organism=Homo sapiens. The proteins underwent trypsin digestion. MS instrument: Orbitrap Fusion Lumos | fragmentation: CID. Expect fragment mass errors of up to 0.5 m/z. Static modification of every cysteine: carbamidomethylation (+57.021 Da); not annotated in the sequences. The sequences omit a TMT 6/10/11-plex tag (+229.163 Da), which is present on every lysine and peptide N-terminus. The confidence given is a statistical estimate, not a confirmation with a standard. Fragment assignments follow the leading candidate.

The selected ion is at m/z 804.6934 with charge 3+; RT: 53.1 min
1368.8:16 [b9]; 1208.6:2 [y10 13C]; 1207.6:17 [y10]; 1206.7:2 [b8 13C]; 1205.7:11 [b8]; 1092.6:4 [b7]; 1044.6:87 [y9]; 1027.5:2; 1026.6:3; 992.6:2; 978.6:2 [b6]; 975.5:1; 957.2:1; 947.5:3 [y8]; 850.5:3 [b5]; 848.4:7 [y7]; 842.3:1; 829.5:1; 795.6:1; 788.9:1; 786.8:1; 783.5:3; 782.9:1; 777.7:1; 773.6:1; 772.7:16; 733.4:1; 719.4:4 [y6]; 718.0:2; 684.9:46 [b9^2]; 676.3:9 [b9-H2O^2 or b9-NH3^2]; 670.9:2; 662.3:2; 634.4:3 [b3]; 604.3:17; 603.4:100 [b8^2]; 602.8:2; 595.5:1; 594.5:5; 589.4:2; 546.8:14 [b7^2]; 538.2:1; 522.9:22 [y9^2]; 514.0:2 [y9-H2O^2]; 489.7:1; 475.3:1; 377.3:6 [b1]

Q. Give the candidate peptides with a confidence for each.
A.
1. M(+15.99)PCSEQNLYPVEDENGER (confidence 99%)

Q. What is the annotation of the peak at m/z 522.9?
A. The peak at m/z 522.9 belongs to y9^2, i.e. the last 9 residues (PVEDENGER), charge 2+.